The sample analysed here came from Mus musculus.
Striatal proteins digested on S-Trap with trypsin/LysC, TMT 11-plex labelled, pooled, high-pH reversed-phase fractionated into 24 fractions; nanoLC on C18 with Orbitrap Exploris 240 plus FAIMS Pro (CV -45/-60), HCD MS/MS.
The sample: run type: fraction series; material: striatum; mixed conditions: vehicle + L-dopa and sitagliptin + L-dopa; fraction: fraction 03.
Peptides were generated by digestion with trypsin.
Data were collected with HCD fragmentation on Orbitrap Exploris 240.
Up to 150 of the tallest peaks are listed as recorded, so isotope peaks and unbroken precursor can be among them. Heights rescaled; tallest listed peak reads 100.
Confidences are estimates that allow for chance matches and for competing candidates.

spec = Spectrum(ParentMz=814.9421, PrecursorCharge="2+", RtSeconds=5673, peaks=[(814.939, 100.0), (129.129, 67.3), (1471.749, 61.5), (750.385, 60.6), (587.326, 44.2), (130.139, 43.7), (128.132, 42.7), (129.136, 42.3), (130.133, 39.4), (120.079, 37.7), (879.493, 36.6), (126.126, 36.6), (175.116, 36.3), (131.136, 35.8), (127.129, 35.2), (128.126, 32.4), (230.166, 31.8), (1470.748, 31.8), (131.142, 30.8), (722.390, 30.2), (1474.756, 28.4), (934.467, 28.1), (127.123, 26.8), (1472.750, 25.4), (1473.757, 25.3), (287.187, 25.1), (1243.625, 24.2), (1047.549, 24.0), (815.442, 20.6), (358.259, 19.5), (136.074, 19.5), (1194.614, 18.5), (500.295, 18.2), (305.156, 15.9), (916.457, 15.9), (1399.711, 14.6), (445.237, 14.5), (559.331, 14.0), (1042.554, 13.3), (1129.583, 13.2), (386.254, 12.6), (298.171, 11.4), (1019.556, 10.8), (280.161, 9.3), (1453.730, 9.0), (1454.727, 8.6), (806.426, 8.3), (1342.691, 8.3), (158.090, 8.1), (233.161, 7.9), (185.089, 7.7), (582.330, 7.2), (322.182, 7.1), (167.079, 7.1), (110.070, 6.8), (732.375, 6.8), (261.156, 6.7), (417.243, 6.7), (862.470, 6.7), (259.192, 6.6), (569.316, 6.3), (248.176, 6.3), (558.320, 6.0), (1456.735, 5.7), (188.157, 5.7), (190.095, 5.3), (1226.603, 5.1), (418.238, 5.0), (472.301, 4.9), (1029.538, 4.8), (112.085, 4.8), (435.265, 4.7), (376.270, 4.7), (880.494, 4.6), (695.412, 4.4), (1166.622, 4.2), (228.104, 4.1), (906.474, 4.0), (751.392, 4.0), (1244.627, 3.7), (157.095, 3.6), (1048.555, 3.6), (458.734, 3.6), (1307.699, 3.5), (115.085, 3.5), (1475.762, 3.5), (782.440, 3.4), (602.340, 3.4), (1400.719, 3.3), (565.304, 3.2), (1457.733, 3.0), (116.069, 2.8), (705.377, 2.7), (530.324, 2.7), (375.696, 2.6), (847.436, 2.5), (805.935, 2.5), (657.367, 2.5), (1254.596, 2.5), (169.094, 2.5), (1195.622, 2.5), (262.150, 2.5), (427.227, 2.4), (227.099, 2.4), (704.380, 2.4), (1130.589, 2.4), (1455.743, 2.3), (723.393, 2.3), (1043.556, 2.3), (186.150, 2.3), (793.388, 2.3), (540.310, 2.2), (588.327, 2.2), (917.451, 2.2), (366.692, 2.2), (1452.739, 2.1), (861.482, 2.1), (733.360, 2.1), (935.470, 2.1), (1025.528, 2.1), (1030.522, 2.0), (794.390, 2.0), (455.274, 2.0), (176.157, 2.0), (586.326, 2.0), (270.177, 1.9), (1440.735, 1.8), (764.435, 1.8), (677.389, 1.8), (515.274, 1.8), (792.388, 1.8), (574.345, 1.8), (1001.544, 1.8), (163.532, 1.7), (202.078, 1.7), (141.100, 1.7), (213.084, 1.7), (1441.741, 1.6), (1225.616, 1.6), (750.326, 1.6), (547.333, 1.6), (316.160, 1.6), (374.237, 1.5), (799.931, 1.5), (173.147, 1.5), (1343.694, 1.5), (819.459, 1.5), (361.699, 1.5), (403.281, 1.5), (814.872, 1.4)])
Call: (+229.16)-GVNSYPSLFIFR, probability 99%
Molecular formula: C75[13C]4H118N17[15N]O19 | Explained intensity: 79% | Backbone bonds with an ion: 11 of 11 | Organism: Mus musculus | Residues the ladder does not order: none
Ions assigned:
  814.939 p++
  129.129 reporter ion
  750.385 b5
  587.326 b4
  130.139 reporter ion
  128.132 reporter ion
  129.136 reporter ion
  130.133 reporter ion
  120.079 imm(F)
  879.493 y7
  126.126 reporter ion
  175.116 y1
  131.136 reporter ion
  127.129 reporter ion
  128.126 reporter ion
  230.166 cleaved tag
  131.142 reporter ion
  722.390 a5
  934.467 b7
  127.123 reporter ion
  287.187 b1
  1243.625 y10
  1047.549 b8
  815.442 p++ isotope
  358.259 a2
  136.074 imm(Y)
  1194.614 b9
  500.295 b3
  305.156 y2-NH3
  916.457 b7-H2O
  445.237 PSLF internal
  559.331 a4
  1042.554 y8
  1129.583 y9
  386.254 b2
  298.171 PSL internal
  1019.556 a8
  280.161 PSL-H2O internal
  806.426 p-NH3++
  1342.691 y11
  158.090 y1-NH3
  233.161 LF-CO internal
  185.089 PS internal
  582.330 y4
  322.182 y2
  167.079 PS-H2O internal
  732.375 b5-H2O
  261.156 LF internal
  862.470 y7-NH3
  259.192 a1
  569.316 b4-H2O
  558.320 PSLFI internal
  1226.603 y10-NH3
  418.238 y3-NH3
  472.301 a3
  1029.538 b8-H2O
  112.085 imm(R-NH3)
  435.265 y3
  880.494 y7 isotope
  695.412 y5
  1166.622 a9
  906.474 a7
  751.392 b5 isotope
  1244.627 y10 isotope
  157.095 PS-CO internal
  1048.555 b8 isotope
  1307.699 b10
  782.440 y6
  847.436 b6
  805.935 p-H2O++
  1195.622 b9 isotope
  1130.589 y9 isotope
  723.393 a5 isotope
  1043.556 y8 isotope
  588.327 b4 isotope
  861.482 y7-H2O
  733.360 b5-NH3
  935.470 b7 isotope
  1025.528 y8-NH3
  1030.522 b8-NH3
  764.435 y6-H2O
  202.078 NS internal
  1225.616 y10-H2O
  374.237 LFI internal
  1343.694 y11 isotope